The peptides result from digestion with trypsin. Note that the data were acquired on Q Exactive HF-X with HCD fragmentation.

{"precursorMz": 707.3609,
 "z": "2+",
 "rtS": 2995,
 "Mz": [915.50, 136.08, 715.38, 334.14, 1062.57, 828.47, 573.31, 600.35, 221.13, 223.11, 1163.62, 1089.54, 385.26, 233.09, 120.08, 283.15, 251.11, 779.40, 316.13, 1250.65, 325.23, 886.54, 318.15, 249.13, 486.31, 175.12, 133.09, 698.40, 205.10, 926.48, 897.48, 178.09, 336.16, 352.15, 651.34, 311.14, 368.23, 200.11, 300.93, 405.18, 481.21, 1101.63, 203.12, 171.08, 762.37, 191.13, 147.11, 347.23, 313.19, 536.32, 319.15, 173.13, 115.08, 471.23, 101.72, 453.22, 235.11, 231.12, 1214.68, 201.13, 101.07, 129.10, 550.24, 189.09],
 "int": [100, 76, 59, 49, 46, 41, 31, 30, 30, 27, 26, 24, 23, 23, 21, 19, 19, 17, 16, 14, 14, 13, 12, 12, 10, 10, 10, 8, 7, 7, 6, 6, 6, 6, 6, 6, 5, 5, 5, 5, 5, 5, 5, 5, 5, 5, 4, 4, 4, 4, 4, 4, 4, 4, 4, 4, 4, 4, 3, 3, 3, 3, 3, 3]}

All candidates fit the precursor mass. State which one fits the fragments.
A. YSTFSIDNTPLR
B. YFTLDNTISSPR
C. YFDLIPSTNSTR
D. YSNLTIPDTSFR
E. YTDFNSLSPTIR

Option A, YSTFSIDNTPLR.

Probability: 99%
Ions assigned:
mz,ion
120.08,immonium F
136.08,immonium Y
171.08,int. ST-18
173.13,int. SI-28
175.12,y1
189.09,int. ST
201.13,int. SI
221.13,int. TF-28
223.11,a2
231.12,int. TF-18
233.09,b2-18
235.11,int. FS
249.13,int. TF
251.11,b2
318.15,int. STF-18
334.14,b3-18
336.16,int. STF
352.15,b3
368.23,y3-17
385.26,y3
481.21,b4-18
486.31,y4
573.31,y10-18^2
600.35,y5
715.38,y6
828.47,y7
897.48,y8-18
915.50,y8
1062.57,y9
1163.62,y10
1250.65,y11
Likely interfering peptide: QAITNPDTIISIK [z=2] - y1 147.11, b2 200.11, b3 313.19, y3 347.23, y8 886.54, y10 1101.63